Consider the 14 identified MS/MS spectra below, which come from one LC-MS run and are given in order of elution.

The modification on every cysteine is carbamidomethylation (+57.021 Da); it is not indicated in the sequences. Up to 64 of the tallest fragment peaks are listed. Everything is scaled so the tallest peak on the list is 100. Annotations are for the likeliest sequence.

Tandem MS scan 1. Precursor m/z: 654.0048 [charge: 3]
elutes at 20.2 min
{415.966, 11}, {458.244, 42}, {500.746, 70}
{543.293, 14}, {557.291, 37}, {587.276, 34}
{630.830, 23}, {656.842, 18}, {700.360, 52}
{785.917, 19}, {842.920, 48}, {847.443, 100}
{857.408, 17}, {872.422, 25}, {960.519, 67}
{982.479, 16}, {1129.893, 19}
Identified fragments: 458.244 y4; 587.276 y5 +E; 700.360 y6 +L; 847.443 y7 +F; 960.519 y8 +I; 656.842 y11²⁺ +SHQ; 842.920 y14²⁺ +DKE; 872.422 b7; 500.746 b8²⁺ +Q; 557.291 b9²⁺ +I; 630.830 b10²⁺ +F; 982.479 b8-H2O
Proposed sequence: FKDKESHQIFLEPEGR
Probability: 99%
Not ruled out: none

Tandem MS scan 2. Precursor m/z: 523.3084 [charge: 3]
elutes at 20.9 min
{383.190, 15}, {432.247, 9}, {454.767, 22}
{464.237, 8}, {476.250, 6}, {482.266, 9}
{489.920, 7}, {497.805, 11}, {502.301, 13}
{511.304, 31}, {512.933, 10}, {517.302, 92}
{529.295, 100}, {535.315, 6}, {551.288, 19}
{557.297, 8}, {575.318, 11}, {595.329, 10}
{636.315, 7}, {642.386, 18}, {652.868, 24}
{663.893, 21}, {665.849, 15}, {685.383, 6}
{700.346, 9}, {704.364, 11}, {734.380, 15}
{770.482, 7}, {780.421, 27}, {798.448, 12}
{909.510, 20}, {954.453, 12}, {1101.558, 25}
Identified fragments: 432.247 y4; 529.295 y5 +P; 642.386 y6 +I; 770.482 y7 +K; 535.315 y10²⁺ +LGE; 663.893 y12²⁺ +KE; 798.448 b7; 482.266 b4-NH3; 780.421 b7-H2O; 909.510 b8-NH3; 454.767 b8-H2O²⁺; 511.304 b9-H2O²⁺; 652.868 b12-H2O²⁺; 517.302 p-H2O³⁺
Proposed sequence: QLKELGEKIPGEVK
Probability: 90%
Not ruled out: none

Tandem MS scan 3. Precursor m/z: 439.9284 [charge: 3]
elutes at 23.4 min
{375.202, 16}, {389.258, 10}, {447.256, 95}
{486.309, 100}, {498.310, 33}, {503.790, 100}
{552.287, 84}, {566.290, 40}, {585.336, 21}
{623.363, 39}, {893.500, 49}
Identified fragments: 389.258 y3 +LTR; 486.309 y4 +P; 623.363 y5 +H; 893.500 y9; 447.256 y9²⁺; 503.790 y10²⁺ +I
Proposed sequence: TPIIGGGVHPLTR
Probability: 90%
Not ruled out: none

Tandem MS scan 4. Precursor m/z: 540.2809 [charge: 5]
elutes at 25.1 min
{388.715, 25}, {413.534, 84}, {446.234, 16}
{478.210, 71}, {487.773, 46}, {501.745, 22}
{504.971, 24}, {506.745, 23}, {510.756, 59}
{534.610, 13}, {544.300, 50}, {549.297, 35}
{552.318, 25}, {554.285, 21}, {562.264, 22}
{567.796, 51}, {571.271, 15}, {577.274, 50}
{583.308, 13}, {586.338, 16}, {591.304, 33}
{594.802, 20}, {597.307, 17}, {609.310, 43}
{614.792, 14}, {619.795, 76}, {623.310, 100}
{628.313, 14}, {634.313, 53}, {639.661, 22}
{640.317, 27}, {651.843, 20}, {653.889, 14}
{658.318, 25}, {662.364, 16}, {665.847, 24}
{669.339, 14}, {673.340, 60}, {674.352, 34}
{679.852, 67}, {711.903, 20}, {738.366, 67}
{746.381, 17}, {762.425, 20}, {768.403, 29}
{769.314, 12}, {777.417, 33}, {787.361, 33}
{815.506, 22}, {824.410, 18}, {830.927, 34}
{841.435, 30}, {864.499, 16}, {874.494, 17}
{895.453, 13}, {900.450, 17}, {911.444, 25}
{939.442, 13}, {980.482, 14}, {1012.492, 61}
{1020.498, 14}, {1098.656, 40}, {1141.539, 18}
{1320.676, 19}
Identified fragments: 777.417 y7; 874.494 y8 +P; 544.300 y10²⁺ +GR; 738.366 y14²⁺; 830.927 y16²⁺ +GK; 554.285 y16³⁺; 895.453 y17²⁺ +E; 597.307 y17³⁺; 640.317 y18³⁺ +E; 673.340 y19³⁺ +V; 552.318 b4; 662.364 b5-H2O; 762.425 b6-NH3; 446.234 b7-NH3²⁺; 1020.498 b8-NH3; 510.756 b8-NH3²⁺
Proposed sequence: KYIFQVEEGKEGSDGRPSVGPVYR
Probability: 90%
Not ruled out: none

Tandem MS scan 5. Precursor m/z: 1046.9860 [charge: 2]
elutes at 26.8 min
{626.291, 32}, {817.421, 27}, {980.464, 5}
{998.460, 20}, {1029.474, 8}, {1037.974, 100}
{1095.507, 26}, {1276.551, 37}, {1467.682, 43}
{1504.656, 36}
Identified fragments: 626.291 y5; 998.460 y8 +EKD; 1276.551 y10 +YD; 1504.656 y12 +LD; 817.421 b7; 1095.507 b9 +YD; 1467.682 b12 +EKD; 1037.974 p-H2O²⁺
Proposed sequence: RIGFDLDYDEKDSSYNR
Probability: 90%
Not ruled out: none

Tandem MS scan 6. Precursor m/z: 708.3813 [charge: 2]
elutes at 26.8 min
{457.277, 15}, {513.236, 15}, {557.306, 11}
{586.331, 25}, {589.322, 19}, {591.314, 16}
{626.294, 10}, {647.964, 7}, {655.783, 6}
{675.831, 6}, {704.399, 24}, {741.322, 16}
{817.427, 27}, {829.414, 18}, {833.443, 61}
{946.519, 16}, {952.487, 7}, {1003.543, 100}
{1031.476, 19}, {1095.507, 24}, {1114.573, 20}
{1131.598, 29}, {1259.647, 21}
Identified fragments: 591.314 y5; 704.399 y6 +L; 833.443 y7 +E; 946.519 y8 +I; 1003.543 y9 +G; 1131.598 y10 +Q; 1259.647 y12 +GA; 1114.573 y10-NH3; 557.306 y10-H2O²⁺
Proposed sequence: GVGAQGIELSETVR
Probability: 99%
Not ruled out: none

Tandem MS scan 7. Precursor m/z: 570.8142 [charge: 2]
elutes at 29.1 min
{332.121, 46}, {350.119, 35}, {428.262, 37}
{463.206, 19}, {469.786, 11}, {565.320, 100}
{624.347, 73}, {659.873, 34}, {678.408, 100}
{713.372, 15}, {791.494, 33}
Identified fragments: 428.262 y4; 565.320 y5 +H; 678.408 y6 +L; 791.494 y7 +I; 469.786 y8²⁺ +F; 713.372 b6; 332.121 b3-H2O
Proposed sequence: DSFILHVPGR
Probability: 99%
Not ruled out: none

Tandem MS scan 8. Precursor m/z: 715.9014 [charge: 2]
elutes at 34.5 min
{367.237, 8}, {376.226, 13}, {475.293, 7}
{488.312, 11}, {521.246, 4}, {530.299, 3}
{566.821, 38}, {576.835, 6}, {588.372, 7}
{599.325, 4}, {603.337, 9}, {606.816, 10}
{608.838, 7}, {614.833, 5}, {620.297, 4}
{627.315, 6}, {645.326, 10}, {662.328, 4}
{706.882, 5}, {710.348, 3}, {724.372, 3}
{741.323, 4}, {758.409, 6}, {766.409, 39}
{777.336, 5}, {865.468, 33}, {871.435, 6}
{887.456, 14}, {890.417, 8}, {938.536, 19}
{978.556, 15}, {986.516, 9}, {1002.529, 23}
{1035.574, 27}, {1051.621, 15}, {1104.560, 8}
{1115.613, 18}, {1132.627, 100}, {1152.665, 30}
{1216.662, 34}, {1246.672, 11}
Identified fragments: 488.312 y4; 603.337 y5 +D; 766.409 y6 +Y; 865.468 y7 +V; 978.556 y8 +L; 1035.574 y9 +G; 1132.627 y10 +P; 566.821 y10²⁺; 1246.672 y11 +N; 1115.613 y10-NH3; 614.833 y11-H2O²⁺; 367.237 internal-PGLV; 376.226 internal-LVY; 530.299 internal-PGLVY; 645.326 internal-PGLVYD
Proposed sequence: ALNPGLVYDIEVK
Probability: 99%
Not ruled out: none

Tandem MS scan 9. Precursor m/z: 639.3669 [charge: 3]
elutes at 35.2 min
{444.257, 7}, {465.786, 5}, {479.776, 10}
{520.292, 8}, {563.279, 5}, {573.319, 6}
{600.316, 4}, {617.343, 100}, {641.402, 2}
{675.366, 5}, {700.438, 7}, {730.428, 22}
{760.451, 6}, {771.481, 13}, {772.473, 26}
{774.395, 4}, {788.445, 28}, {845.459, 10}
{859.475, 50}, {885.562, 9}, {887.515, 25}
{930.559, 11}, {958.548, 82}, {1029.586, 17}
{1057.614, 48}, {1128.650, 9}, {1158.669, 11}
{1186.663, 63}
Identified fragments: 520.292 y4; 617.343 y5 +P; 730.428 y6 +I; 859.475 y7 +E; 1029.586 y9 +AV; 1128.650 y10 +V; 845.459 y16²⁺; 788.445 b8; 887.515 b9 +V; 444.257 b9²⁺; 958.548 b10 +A; 479.776 b10²⁺; 1057.614 b11 +V; 1186.663 b12 +E; 600.316 y5-NH3; 760.451 a8; 930.559 a10; 1158.669 a12
Proposed sequence: IIGRGSGFVAVEIPFTPR
Probability: 90%
Not ruled out: none

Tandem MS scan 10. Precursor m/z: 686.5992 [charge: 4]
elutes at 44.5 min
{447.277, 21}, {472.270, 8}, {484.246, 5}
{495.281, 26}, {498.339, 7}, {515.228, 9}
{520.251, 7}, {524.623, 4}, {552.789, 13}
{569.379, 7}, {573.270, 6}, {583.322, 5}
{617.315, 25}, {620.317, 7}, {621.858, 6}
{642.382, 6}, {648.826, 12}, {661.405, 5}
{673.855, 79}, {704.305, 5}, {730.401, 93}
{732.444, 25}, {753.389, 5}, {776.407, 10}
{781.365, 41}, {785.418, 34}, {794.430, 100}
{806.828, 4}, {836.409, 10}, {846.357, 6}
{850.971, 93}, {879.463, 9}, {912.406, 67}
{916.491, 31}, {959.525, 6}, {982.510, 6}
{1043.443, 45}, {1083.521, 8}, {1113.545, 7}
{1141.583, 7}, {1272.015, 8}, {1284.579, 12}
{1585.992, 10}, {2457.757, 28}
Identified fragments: 495.281 y9²⁺; 552.789 y10²⁺ +D; 617.315 y11²⁺ +E; 673.855 y12²⁺ +L; 730.401 y13²⁺ +I; 794.430 y14²⁺ +Q; 850.971 y15²⁺ +L; 916.491 y16²⁺ +M; 520.251 b5; 781.365 b7 +FN; 912.406 b8 +M; 1043.443 b9 +M; 1284.579 b11 +LQ; 785.418 y14-H2O²⁺; 573.270 internal-PDVFN; 704.305 internal-PDVFNM
Proposed sequence: AHPDVFNMMLQILEDGRLTDSKGR
Probability: 90%
Not ruled out: none

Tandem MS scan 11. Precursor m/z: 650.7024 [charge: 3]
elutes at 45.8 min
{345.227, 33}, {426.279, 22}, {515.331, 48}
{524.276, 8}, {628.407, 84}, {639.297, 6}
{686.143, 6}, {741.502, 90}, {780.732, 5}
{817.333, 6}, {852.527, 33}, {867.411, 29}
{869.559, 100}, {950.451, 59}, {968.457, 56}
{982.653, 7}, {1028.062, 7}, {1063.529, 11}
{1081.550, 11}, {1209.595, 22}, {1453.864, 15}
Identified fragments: 345.227 y3 +LGR; 515.331 y5 +IG; 628.407 y6 +L; 741.502 y7 +L; 1209.595 b10
Proposed sequence: VLEDQMFKFALLIGLGR
Probability: 90%
Not ruled out: none

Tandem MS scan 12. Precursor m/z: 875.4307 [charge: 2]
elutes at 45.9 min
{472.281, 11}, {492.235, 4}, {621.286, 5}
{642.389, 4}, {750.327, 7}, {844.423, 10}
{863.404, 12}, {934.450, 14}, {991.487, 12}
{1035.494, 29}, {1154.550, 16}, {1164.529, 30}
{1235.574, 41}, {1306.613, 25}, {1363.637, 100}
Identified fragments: 492.235 y3 +WMR; 621.286 y4 +E; 750.327 y5 +E; 863.404 y6 +L; 934.450 y7 +A; 1035.494 y8 +T; 1164.529 y9 +E; 1235.574 y10 +A; 1306.613 y11 +A; 1363.637 y12 +G
Proposed sequence: SLSVGAAETALEEWMR
Probability: 99%
Not ruled out: none

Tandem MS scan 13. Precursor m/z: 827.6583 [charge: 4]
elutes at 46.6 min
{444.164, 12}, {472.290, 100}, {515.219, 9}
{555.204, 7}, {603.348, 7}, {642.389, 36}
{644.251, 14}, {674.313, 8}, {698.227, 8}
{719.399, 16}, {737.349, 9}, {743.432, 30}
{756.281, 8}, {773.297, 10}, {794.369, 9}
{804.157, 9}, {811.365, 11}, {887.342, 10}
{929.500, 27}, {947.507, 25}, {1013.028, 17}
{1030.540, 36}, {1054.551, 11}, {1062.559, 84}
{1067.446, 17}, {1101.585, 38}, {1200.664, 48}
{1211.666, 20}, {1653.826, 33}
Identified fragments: 642.389 y6; 743.432 y7 +T; 929.500 y8 +W; 1030.540 y9 +T; 1101.585 y10 +A; 1200.664 y11 +V; 947.507 y17²⁺; 1062.559 y19²⁺ +TE; 444.164 b4; 515.219 b5 +A; 644.251 b6 +E; 773.297 b7 +E; 887.342 b9 +GG; 756.281 b7-NH3; 1067.446 b11-H2O
Proposed sequence: AENEAEEGGPTVTESDIQHIVATWTGIPVEK
Probability: 90%
Not ruled out: none

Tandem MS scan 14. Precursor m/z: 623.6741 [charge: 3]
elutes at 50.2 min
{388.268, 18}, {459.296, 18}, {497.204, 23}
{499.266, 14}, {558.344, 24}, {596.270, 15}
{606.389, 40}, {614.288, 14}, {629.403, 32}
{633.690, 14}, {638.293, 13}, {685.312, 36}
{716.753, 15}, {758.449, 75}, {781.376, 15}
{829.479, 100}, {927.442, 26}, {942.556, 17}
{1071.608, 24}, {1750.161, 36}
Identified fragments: 459.296 y5; 629.403 y7 +AV; 758.449 y8 +E; 829.479 y9 +A; 942.556 y10 +I; 1071.608 y11 +E; 614.288 b6; 685.312 b7 +A; 927.442 b9 +IE; 497.204 b5-H2O; 596.270 b6-H2O; 781.376 b8-NH3
Proposed sequence: EAQEGVAIEIAEAVAGALK
Probability: 90%
Not ruled out: none

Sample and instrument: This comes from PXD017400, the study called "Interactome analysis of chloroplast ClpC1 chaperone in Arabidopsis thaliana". organism=Arabidopsis thaliana. Strep-Tactin XT affinity purification, SDS-PAGE, 6 gel slices per lane, in-gel trypsin digestion, nanoLC C18 100 min gradient, Q Exactive data-dependent MS/MS. Conditions of this sample: material: rosette leaf, StrepTactin affinity eluate. The peptides result from digestion with trypsin. Source instrument: Q Exactive.